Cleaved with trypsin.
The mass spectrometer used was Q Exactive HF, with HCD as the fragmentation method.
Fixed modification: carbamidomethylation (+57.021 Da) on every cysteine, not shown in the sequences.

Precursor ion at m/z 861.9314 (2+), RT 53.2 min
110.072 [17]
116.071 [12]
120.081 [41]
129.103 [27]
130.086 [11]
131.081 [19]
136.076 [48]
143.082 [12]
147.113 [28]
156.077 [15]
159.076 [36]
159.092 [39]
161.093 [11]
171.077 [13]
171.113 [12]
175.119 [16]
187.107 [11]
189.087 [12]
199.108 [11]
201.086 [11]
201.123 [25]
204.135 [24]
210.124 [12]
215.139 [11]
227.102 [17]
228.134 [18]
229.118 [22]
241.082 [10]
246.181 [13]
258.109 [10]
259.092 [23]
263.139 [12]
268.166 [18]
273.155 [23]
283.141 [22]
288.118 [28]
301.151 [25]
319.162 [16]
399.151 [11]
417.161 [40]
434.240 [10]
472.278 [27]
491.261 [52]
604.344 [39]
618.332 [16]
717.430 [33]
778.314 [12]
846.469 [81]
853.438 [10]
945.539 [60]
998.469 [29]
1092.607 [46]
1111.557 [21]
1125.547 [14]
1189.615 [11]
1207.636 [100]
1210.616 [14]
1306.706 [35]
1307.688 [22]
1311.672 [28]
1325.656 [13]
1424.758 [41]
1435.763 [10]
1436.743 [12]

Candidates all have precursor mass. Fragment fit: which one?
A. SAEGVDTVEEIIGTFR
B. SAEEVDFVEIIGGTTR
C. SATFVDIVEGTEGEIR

The answer is B, SAEEVDFVEIIGGTTR.

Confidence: very high, 99%
Interpreted peaks:
- 120.081: Imm-F
- 131.081: a2
- 159.076: b2
- 171.113: internal IG
- 175.119: y1
- 201.086: internal AE
- 201.123: internal EV-CO
- 228.134: internal IGG
- 229.118: internal EV
- 241.082: internal EE-H2O
- 259.092: internal EE
- 288.118: b3
- 399.151: b4-H2O
- 417.161: b4
- 434.240: y4
- 491.261: y5
- 604.344: y6
- 717.430: y7
- 778.314: b7
- 846.469: y8
- 945.539: y9
- 1092.607: y10
- 1189.615: y11-H2O
- 1207.636: y11
- 1306.706: y12
- 1435.763: y13